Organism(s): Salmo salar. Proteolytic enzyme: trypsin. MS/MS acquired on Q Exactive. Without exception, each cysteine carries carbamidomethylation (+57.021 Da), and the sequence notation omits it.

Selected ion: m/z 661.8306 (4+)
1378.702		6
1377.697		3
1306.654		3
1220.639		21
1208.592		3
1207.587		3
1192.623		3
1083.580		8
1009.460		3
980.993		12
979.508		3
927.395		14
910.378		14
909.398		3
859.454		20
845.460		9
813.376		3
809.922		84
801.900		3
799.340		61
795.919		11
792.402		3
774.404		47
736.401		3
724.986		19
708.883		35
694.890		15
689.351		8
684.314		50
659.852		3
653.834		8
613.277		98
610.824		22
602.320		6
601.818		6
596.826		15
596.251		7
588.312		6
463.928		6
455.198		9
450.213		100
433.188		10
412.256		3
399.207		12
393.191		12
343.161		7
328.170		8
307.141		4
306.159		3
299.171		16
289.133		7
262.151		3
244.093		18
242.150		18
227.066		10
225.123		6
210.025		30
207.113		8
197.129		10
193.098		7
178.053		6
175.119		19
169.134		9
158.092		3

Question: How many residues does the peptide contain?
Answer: 24 residues.

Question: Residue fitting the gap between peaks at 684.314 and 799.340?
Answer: The peaks are 115.026 apart, matching aspartate (D) with residue mass 115.027.

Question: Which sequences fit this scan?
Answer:
#1 LQGLKDQVNSHPVMAVQDAYGSMR - confident

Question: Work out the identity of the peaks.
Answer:
| m/z | ion |
|---|---|
| 158.092 | y1-NH3 |
| 169.134 | int. PV-CO |
| 175.119 | y1 |
| 197.129 | int. PV |
| 225.123 | b2-NH3 |
| 242.150 | b2 |
| 244.093 | int. DQ |
| 289.133 | y2-NH3 |
| 299.171 | b3 |
| 306.159 | y2 |
| 307.141 | y5(2+) |
| 328.170 | int. PVM |
| 343.161 | int. DQV |
| 393.191 | y3 |
| 399.207 | int. PVMA |
| 412.256 | b4 |
| 433.188 | y4-NH3 |
| 450.213 | y4 |
| 455.198 | y8-H2O(2+) |
| 596.251 | y5-NH3 |
| 601.818 | b11-H2O(2+) |
| 602.320 | b11-H2O(2+) isotope |
| 610.824 | b11(2+) |
| 613.277 | y5 |
| 684.314 | y6 |
| 708.883 | b13(2+) |
| 774.404 | b14(2+) |
| 799.340 | y7 |
| 809.922 | b15(2+) |
| 859.454 | b16(2+) |
| 910.378 | y8-NH3 |
| 927.395 | y8 |
| 980.993 | b18(2+) |
| 1083.580 | b10 |
| 1220.639 | b11 |